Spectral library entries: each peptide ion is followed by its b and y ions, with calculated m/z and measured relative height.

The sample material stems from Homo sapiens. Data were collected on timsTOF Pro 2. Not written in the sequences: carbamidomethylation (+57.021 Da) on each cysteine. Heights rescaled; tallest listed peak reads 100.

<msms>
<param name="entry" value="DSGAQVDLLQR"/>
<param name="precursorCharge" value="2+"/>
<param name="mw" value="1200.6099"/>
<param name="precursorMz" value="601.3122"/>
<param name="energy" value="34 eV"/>
<mz_values>644.3726 416.2616 331.1248 743.4410 899.4469 942.5367 786.3629 871.4996 459.1834 999.5582 529.3456</mz_values>
<intensity_values>100 44 38 34 30 30 28 28 27 16 15</intensity_values>
<assignment>"y(5)" "y(3)" "b(4)" "y(6)" "b(9)" "y(8)" "b(8)" "y(7)" "b(5)" "y(9)" "y(4)"</assignment>
</msms>

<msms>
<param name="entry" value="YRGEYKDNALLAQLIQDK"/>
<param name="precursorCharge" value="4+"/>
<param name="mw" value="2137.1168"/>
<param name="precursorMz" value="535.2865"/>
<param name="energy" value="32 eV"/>
<mz_values>549.2542 503.2824 815.4622 761.8860 456.7141 513.7356 1210.5851 662.3383 697.8568 797.3940 262.1397 605.7962 669.2991 912.4210 506.2358 1097.5011 390.1983 744.4250 928.5462 616.3665 1026.4640</mz_values>
<intensity_values>100 84 72 71 69 67 66 57 53 53 50 50 49 49 43 43 41 40 39 32 31</intensity_values>
<assignment>"b(9)(2+)" "y(4)" "y(7)" "b(13)(2+)" "b(7)(2+)" "b(8)(2+)" "b(10)" "b(11)(2+)" "b(12)(2+)" "b(6)" "y(2)" "b(10)(2+)" "b(5)" "b(7)" "b(4)" "b(9)" "y(3)" "y(6)" "y(8)" "y(5)" "b(8)"</assignment>
</msms>

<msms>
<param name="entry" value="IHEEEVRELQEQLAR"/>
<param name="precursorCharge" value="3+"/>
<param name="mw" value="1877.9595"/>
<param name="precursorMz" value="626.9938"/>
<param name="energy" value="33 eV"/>
<mz_values>814.9156 632.3200 251.1503 511.7487 685.8730 750.3943 359.2401 621.3517 737.3464 380.1928 883.4450 857.4839 638.2780 487.2987 509.2354 986.5266 744.3999 616.3413</mz_values>
<intensity_values>100 49 36 36 33 32 29 27 25 23 20 19 19 18 16 16 15 8</intensity_values>
<assignment>"y(13)(2+)" "b(10)(2+)" "b(2)" "b(8)(2+)" "y(11)(2+)" "y(12)(2+)" "y(3)" "y(10)(2+)" "b(6)" "b(3)" "y(14)(2+)" "y(7)" "b(5)" "y(4)" "b(4)" "y(8)" "y(6)" "y(5)"</assignment>
</msms>

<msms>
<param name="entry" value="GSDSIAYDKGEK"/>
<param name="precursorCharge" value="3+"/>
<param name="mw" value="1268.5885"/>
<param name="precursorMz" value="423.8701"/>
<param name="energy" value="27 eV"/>
<mz_values>462.2453 505.7613 276.1554 461.2718 333.1768 810.3992 563.2748 923.4833 576.2988 739.3621</mz_values>
<intensity_values>100 48 47 45 40 35 34 31 30 28</intensity_values>
<assignment>"y(8)(2+)" "y(9)(2+)" "y(2)" "y(4)" "y(3)" "y(7)" "y(10)(2+)" "y(8)" "y(5)" "y(6)"</assignment>
</msms>

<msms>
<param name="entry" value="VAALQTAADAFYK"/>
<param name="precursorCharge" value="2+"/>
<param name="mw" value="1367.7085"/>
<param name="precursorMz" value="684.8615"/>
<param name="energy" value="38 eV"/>
<mz_values>1269.6473 355.2340 886.4305 457.2445 1014.4891 1059.5470 1198.6102 714.3457 242.1499 785.3828 841.4414 528.2817 584.3402 643.3086 310.1761 912.4785 483.2926 1127.5731</mz_values>
<intensity_values>100 96 93 75 73 67 63 58 56 43 43 38 38 35 34 32 28 25</intensity_values>
<assignment>"y(12)" "b(4)" "y(8)" "y(3)" "y(9)" "b(11)" "y(11)" "y(6)" "b(3)" "y(7)" "b(9)" "y(4)" "b(6)" "y(5)" "y(2)" "b(10)" "b(5)" "y(10)"</assignment>
</msms>